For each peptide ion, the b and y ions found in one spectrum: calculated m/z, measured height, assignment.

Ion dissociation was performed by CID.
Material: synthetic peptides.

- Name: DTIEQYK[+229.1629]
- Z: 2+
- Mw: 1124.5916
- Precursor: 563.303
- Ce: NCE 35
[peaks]
217.0819 (0.040) = b2;
330.1660 (0.140) = b3;
376.2757 (1.000) = y1;
398.7238 (0.150) = y4++;
455.2658 (0.410) = y5++;
459.2086 (0.450) = b4;
505.7896 (0.120) = y6++;
539.3391 (0.970) = y2;
587.2672 (0.310) = b5;
667.3976 (0.590) = y3;
750.3304 (0.640) = b6;
796.4402 (0.430) = y4;
909.5243 (0.050) = y5
END

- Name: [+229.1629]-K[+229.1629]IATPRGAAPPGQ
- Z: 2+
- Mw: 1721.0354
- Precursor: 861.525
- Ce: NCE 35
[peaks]
301.1506 (0.090) = y3;
398.2034 (0.610) = y4;
425.7301 (0.010) = y9++;
469.2405 (0.040) = y5;
540.2776 (0.010) = y6;
563.3790 (0.110) = b6++;
568.3146 (0.010) = y12++;
587.4281 (0.600) = b1;
591.8898 (0.090) = b7++;
597.2991 (0.030) = y7;
627.4083 (0.280) = b8++;
662.9269 (0.440) = b9++;
700.5121 (0.260) = b2;
711.4533 (0.190) = b10++;
753.4002 (0.050) = y8;
759.9797 (0.110) = b11++;
771.5493 (0.300) = b3;
788.4904 (1.000) = b12++;
850.4530 (0.170) = y9;
872.5970 (0.190) = b4;
951.5007 (0.190) = y10;
969.6497 (0.010) = b5;
1022.5378 (0.390) = y11;
1125.7509 (0.080) = b6;
1135.6218 (0.510) = y12;
1182.7723 (0.020) = b7;
1253.8094 (0.070) = b8;
1324.8466 (0.460) = b9;
1575.9735 (0.010) = b12
END

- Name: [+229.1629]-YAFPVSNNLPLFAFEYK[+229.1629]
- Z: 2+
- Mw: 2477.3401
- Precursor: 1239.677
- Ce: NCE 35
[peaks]
376.2757 (0.190) = y1;
393.2336 (0.140) = b1;
464.2707 (0.280) = b2;
539.3391 (0.190) = y2;
611.3391 (0.890) = b3;
668.3817 (0.160) = y3;
708.3918 (0.050) = b4;
807.4603 (0.320) = b5;
815.4501 (0.250) = y4;
885.9850 (0.030) = y13++;
886.4872 (0.300) = y5;
894.4922 (0.130) = b6;
934.5114 (0.070) = y14++;
1008.0456 (0.030) = y15++;
1008.5352 (0.170) = b7;
1033.5555 (0.370) = y6;
1043.5642 (0.010) = y16++;
1122.5781 (0.500) = b8;
1146.6396 (0.060) = y7;
1243.6924 (0.280) = y8;
1332.7150 (0.050) = b10;
1356.7765 (0.300) = y9;
1445.7991 (0.110) = b11;
1470.8195 (0.290) = y10;
1584.8623 (0.170) = y11;
1592.8674 (0.090) = b12;
1663.9045 (0.080) = b13;
1671.8944 (0.370) = y12;
1770.9628 (0.020) = y13;
1810.9729 (0.070) = b14;
1868.0155 (1.000) = y14;
1940.0155 (0.070) = b15
END

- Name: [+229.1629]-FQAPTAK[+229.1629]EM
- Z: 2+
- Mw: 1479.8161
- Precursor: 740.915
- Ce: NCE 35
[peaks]
279.1009 (0.010) = y2;
377.2386 (0.290) = b1;
404.7254 (0.010) = y5++;
453.2518 (0.010) = y6++;
505.2972 (0.640) = b2;
552.7997 (0.040) = y8++;
576.3343 (0.560) = b3;
601.8685 (0.340) = b7++;
636.3588 (0.180) = y3;
666.3898 (0.670) = b8++;
673.3871 (0.050) = b4;
707.3959 (0.400) = y4;
774.4348 (0.050) = b5;
808.4436 (0.060) = y5;
845.4719 (0.090) = b6;
905.4964 (1.000) = y6;
976.5335 (0.470) = y7;
1104.5920 (0.260) = y8
END

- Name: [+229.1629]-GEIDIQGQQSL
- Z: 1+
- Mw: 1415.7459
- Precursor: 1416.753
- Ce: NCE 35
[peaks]
416.2343 (0.070) = b2;
529.3184 (0.090) = b3;
644.3453 (1.000) = b4;
660.3311 (0.010) = y6;
757.4293 (0.360) = b5;
773.4152 (0.010) = y7;
885.4879 (0.580) = b6;
942.5094 (0.200) = b7;
1070.5680 (0.550) = b8;
1198.6266 (0.640) = b9;
1285.6586 (0.450) = b10
END

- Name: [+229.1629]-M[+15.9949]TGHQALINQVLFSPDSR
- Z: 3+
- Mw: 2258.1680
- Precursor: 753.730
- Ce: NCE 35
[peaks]
262.1510 (0.103) = y2;
377.2056 (0.034) = b1;
400.6998 (0.103) = b5++;
436.2183 (0.310) = b6++;
460.7455 (0.069) = y8++;
474.2307 (0.207) = y4;
478.2533 (0.069) = b2;
492.7603 (0.483) = b7++;
535.2748 (0.069) = b3;
549.3024 (0.172) = b8++;
561.2627 (0.448) = y5;
606.3239 (0.207) = b9++;
638.3383 (0.103) = y11++;
670.3531 (0.517) = b10++;
672.3337 (0.069) = b4;
708.3311 (0.345) = y6;
719.8873 (1.000) = b11++;
730.3988 (0.034) = y13++;
776.4294 (0.276) = b12++;
821.4152 (0.414) = y7;
849.9636 (0.552) = b13++;
893.4796 (0.310) = b14++;
920.4836 (0.172) = y8;
941.9921 (0.069) = y17++;
984.5134 (0.034) = b7;
999.5195 (0.138) = b16++;
1043.0354 (0.103) = b17++;
1048.5422 (0.103) = y9;
1097.5975 (0.069) = b8;
1162.5851 (0.138) = y10;
1275.6692 (0.069) = y11
END

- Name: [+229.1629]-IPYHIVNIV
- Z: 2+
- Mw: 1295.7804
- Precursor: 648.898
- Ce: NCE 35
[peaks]
343.2543 (0.040) = b1;
370.7183 (0.070) = b4++;
427.2603 (0.120) = b5++;
444.2816 (0.010) = y4;
476.7945 (0.120) = b6++;
477.7740 (0.010) = y8++;
533.8160 (0.620) = b7++;
590.3580 (1.000) = b8++;
603.3704 (0.030) = b3;
740.4293 (0.040) = b4;
853.5134 (0.070) = b5;
952.5817 (0.050) = b6;
954.5407 (0.030) = y8
END

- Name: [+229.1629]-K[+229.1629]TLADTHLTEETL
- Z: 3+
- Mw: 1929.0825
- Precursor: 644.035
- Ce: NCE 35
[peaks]
233.1496 (0.080) = y2;
344.7415 (0.080) = b2++;
401.2836 (0.080) = b3++;
436.8021 (0.080) = b4++;
494.3156 (1.000) = b5++;
544.8394 (0.080) = b6++;
565.2722 (0.080) = y10++;
587.4281 (0.120) = b1;
592.2825 (0.160) = y5;
613.3689 (1.000) = b7++;
669.9109 (0.961) = b8++;
720.4348 (0.400) = b9++;
784.9561 (0.480) = b10++;
842.4254 (0.040) = y7;
849.4774 (0.720) = b11++;
900.0012 (0.080) = b12++;
943.4731 (0.120) = y8;
987.6239 (0.040) = b5;
1129.5371 (0.040) = y10
END

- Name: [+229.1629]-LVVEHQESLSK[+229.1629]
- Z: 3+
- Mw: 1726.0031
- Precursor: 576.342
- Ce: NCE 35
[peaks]
343.2543 (0.020) = b1;
376.2757 (0.250) = y1;
404.2499 (0.340) = b5++;
442.3227 (0.050) = b2;
460.7661 (0.060) = y6++;
463.3078 (0.780) = y2;
468.2792 (0.930) = b6++;
529.2956 (0.130) = y7++;
532.8005 (1.000) = b7++;
541.3911 (0.070) = b3;
593.8169 (0.020) = y8++;
632.8586 (0.130) = b9++;
643.3511 (0.020) = y9++;
663.4238 (0.530) = y4;
670.4337 (0.290) = b4;
676.3746 (0.130) = b10++;
692.8853 (0.020) = y10++;
792.4664 (0.360) = y5;
807.4926 (0.310) = b5;
920.5250 (0.060) = y6
END

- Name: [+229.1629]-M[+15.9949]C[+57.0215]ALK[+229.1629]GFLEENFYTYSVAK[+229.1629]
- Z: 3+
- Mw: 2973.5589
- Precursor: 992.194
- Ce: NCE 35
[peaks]
376.2757 (0.426) = y1;
377.2056 (0.117) = b1;
447.3128 (0.670) = y2;
530.7974 (0.043) = y7++;
539.8113 (0.117) = b5++;
546.3813 (0.340) = y3;
568.3220 (0.043) = b6++;
604.3317 (0.021) = y8++;
608.2734 (0.053) = b3;
633.4133 (0.776) = y4;
641.8563 (0.117) = b7++;
661.3531 (0.043) = y9++;
698.3983 (0.277) = b8++;
721.3574 (0.032) = b4;
762.9196 (0.372) = b9++;
790.3957 (0.192) = y11++;
796.4766 (0.766) = y5;
827.4409 (0.468) = b10++;
846.9377 (0.043) = y12++;
884.4623 (0.745) = b11++;
897.5243 (1.000) = y6;
920.4720 (0.043) = y13++;
948.9827 (0.234) = y14++;
957.9965 (0.542) = b12++;
1039.5282 (0.915) = b13++;
1060.5876 (0.798) = y7;
1078.6154 (0.085) = b5;
1090.0520 (0.372) = b14++;
1127.6117 (0.234) = y15++;
1135.6368 (0.074) = b6;
1171.5837 (0.383) = b15++;
1184.1537 (0.245) = y16++;
1207.6560 (0.404) = y8;
1215.0997 (0.745) = b16++;
1219.6722 (0.160) = y17++;
1264.6339 (0.202) = b17++;
1282.7052 (0.043) = b7;
1300.1525 (0.394) = b18++;
1321.6990 (0.309) = y9;
1395.7893 (0.053) = b8;
1450.7416 (0.245) = y10;
1524.8319 (0.032) = b9;
1579.7842 (0.160) = y11;
1653.8745 (0.021) = b10;
1692.8682 (0.085) = y12;
1767.9174 (0.032) = b11;
1896.9581 (0.096) = y14
END